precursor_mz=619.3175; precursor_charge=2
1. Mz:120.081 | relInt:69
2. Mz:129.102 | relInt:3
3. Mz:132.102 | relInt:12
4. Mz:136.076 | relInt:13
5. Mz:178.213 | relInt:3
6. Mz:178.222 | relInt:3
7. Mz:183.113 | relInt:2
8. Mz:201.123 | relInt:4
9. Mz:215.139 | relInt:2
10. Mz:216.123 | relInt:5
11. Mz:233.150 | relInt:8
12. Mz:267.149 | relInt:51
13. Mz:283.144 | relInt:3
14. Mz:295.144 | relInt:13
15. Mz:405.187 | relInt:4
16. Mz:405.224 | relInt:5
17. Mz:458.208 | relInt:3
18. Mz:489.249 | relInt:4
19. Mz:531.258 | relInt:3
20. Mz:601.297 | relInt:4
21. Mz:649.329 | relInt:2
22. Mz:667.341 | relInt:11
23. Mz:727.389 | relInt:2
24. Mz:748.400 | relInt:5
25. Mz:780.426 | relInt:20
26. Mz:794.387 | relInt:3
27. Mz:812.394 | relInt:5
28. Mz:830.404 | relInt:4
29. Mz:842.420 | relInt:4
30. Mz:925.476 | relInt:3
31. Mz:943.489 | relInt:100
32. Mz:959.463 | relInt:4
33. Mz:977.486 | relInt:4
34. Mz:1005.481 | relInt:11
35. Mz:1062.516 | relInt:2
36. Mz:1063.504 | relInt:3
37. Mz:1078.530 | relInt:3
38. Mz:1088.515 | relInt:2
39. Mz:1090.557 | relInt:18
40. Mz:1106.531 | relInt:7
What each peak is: immonium F (120.081), y1 (132.102), immonium Y (136.076), y2-H2O (215.139), y2 (233.150), a2 (267.149), b2 (295.144), b3 (458.208), y5-H2O (649.329), y5 (667.341), b5 (727.389), y6 (780.426), b6 (842.420), y7-H2O (925.476), y7 (943.489), a7 (977.486), b7 (1005.481), a8 (1078.530), b8-H2O (1088.515), y8 (1090.557), b8 (1106.531)
Top candidate: FFYIRDYTL 99%
Error: +2.0 ppm
Matched intensity: 84%
Backbone bonds with an ion: 8 of 8
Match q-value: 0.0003
Protein: Transmembrane protein 176A (TMEM176A, Q96HP8)
Position in protein: 74-82
Species: Homo sapiens
Observed mass: 1236.620 Da
Order taken from the database: none

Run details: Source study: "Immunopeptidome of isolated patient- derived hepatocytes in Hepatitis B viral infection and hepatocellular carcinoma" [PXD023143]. The analysed material came from Homo sapiens. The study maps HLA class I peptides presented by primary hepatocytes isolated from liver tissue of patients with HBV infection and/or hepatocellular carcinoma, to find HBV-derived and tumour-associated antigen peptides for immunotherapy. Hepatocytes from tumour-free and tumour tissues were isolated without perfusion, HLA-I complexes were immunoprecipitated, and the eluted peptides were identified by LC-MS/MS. No digest: the peptides were measured without adding a protease. The spectra come from Orbitrap Fusion Lumos, and fragmentation was by HCD.